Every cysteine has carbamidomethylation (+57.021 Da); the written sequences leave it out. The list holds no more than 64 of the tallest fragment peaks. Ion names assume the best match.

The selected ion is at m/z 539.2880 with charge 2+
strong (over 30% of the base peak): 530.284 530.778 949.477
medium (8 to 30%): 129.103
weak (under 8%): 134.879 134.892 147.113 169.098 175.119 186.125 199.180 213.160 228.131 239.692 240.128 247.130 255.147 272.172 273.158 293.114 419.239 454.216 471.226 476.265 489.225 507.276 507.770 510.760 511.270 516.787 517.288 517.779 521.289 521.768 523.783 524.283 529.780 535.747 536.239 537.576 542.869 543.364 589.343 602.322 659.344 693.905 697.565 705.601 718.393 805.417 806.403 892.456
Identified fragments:
175.12	y1 +R
272.17	y2 +P
419.24	y3 +F
476.27	y4 +G
589.34	y5 +L
718.39	y6 +E
805.42	y7 +S
892.46	y8 +S
949.48	y9 +G
186.13	b2 +KG
273.16	b3 +S
489.23	b5 +SE
602.32	b6 +L
659.34	b7 +G
806.40	b8 +F
169.10	b2-17
255.15	b3-18
471.23	b5-18
530.28	parent-18^2+
530.78	parent-17^2+
Shortlist: {"KGSSELGFPR": "firm, 99%"}
Molecular formula: C47H76N14O15 | Monoisotopic mass: 1076.5615 Da | Precursor mass error: -0.0 ppm | Explained intensity: 72% | Cleavages seen: 9 of 9 | Stretches of unproven order: none

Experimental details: Recorded for this sample: run type: standard. The fragments were produced by HCD. The sample consists of synthetic peptides.